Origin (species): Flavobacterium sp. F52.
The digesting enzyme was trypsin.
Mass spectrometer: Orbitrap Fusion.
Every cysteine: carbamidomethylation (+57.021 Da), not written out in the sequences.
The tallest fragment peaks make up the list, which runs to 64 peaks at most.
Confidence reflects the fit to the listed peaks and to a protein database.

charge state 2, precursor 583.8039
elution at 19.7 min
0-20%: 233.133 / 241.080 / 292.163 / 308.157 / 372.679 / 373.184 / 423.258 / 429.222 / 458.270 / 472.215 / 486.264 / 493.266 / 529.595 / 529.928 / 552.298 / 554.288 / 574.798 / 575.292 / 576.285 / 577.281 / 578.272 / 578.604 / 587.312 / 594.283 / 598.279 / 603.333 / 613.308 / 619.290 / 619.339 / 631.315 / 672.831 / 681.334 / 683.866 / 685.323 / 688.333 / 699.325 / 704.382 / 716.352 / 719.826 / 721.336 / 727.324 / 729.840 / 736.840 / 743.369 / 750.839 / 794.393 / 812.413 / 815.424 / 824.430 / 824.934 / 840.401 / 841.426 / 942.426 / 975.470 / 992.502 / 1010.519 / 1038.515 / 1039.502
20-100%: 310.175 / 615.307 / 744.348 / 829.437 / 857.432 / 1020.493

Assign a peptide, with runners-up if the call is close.
- RSEIEELYK - firm

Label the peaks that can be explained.
292.163 is y2-H2O | 308.157 is b5++ | 310.175 is y2 | 372.679 is b6++ | 373.184 is b3 | 423.258 is y3 | 429.222 is b7++ | 458.270 is a4 | 486.264 is b4 | 552.298 is y4 | 574.798 is p-H2O++ | 575.292 is p-NH3++ | 587.312 is a5 | 598.279 is b5-NH3 | 615.307 is b5 | 716.352 is a6 | 727.324 is b6-NH3 | 744.348 is b6 | 829.437 is a7 | 840.401 is b7-NH3 | 857.432 is b7 | 992.502 is a8 | 1020.493 is b8

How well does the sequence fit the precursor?
Calculation gives m/z 583.8062, hence an error of -4.0 ppm.

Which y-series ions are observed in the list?
y2, y3 and y4.